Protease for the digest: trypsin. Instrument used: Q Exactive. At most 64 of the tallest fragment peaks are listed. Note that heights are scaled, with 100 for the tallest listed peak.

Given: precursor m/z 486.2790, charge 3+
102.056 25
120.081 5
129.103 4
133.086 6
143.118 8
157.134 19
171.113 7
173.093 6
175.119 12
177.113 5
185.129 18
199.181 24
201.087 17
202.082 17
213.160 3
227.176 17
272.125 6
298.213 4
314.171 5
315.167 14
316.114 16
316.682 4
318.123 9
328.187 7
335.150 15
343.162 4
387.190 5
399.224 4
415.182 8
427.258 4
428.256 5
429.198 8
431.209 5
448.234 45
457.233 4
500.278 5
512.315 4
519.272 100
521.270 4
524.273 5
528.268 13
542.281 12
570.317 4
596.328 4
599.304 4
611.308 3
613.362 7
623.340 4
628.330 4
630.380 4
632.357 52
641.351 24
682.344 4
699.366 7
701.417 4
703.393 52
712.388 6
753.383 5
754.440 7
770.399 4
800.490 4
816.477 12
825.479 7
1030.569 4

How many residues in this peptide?
The peptide is 13 residues long.

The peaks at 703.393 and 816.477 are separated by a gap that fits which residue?
The match is leucine or isoleucine (L/I): gap 113.084, residue mass 113.084.

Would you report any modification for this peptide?
Yes, report carbamidomethylation on C12.

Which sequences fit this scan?
* LLAEDVLAIALC(cam)R 99%

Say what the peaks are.
immonium E 102.056; internal-LA-28 157.134; internal-AE-28 173.093; y1 175.119; internal-LA 185.129; a2 199.181; internal-AE 201.087; internal-VL 213.160; b2 227.176; b3 298.213; internal-LAE 314.171; internal-AED 316.114; y5(2+) 316.682; y2-17 318.123; internal-DVL 328.187; y2 335.150; internal-DVLA 399.224; internal-AEDV 415.182; b4 427.258; internal-LAED 429.198; y3-17 431.209; y3 448.234; internal-EDVL 457.233; y4 519.272; b5-18 524.273; b5 542.281; a6 613.362; b6-18 623.340; y5 632.357; b6 641.351; y6 703.393; b7 754.440; y7 816.477; b8 825.479; y9 1030.569

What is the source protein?
Transcriptional regulator (GPY51_18390, A0A6L9JSI3), residues 172 to 184.

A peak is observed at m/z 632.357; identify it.
Peak at m/z 632.357, assigned y5: the last 5 residues (IALCR), charge 1+.

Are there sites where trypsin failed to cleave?
None were missed.

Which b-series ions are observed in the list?
b2, b3, b4, b5, b6, b7 and b8.